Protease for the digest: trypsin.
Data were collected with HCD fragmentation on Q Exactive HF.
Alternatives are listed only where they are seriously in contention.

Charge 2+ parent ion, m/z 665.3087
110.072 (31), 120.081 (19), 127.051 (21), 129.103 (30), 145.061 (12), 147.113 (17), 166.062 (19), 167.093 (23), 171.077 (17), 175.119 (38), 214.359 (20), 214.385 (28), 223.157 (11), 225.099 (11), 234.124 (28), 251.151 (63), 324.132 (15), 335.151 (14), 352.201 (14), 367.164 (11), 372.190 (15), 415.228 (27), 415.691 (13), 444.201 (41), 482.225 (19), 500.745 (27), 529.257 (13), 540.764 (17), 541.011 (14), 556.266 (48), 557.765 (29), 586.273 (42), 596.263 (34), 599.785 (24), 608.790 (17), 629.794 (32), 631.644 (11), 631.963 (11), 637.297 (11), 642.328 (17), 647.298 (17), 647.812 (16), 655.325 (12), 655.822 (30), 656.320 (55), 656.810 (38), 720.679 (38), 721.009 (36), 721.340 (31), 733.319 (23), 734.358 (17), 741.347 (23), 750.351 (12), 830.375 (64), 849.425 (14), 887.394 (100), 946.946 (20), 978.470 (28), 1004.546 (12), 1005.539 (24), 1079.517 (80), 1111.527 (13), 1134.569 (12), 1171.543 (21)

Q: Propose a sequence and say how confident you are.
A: ASGGGLGPHNFC[Carbamidomethyl]R (prob. 99%)

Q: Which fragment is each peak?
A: Imm-H = 110.072; Imm-F = 120.081; y1 = 175.119; y2 = 335.151; y6(2+) = 415.691; y7(2+) = 444.201; y3 = 482.225; y8(2+) = 500.745; y9(2+) = 529.257; y10(2+) = 557.765; y11(2+) = 586.273; y4 = 596.263; y12(2+) = 629.794; y5 = 733.319; b9 = 734.358; y6 = 830.375; y7 = 887.394; y11 = 1171.543